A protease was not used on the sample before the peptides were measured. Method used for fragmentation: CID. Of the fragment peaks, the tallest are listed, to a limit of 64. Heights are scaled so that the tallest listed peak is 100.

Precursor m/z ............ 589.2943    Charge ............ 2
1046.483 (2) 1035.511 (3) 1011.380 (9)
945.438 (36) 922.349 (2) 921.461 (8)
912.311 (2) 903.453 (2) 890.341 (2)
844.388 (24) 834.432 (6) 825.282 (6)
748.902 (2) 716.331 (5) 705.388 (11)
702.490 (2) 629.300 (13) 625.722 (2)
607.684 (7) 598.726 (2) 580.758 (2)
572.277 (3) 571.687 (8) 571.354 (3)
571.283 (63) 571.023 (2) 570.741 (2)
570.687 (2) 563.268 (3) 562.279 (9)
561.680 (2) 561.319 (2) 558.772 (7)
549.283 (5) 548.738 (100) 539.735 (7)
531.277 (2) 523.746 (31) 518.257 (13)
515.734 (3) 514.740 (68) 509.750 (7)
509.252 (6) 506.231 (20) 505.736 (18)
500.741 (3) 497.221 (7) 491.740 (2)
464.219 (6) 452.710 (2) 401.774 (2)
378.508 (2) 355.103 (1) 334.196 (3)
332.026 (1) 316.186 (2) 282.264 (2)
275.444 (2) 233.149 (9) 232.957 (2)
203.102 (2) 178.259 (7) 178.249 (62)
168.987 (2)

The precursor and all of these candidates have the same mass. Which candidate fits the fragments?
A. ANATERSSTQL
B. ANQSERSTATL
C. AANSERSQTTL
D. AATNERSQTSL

C

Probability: 0.99
Interpreted peaks: 233.15 (y2), 334.20 (y3), 549.28 (y5), 705.39 (y6), 834.43 (y7), 921.46 (y8), 1035.51 (y9), 518.26 (y9 2+), 629.30 (b6), 716.33 (b7), 844.39 (b8), 945.44 (b9), 1046.48 (b10), 523.75 (b10 2+), 316.19 (y3-H2O), 531.28 (y5-H2O), 903.45 (y8-H2O), 509.25 (y9-H2O 2+), 464.22 (b9-H2O 2+), 514.74 (b10-H2O 2+), 203.10 (internal TT), 509.75 (y9-H2O 2+ iso1)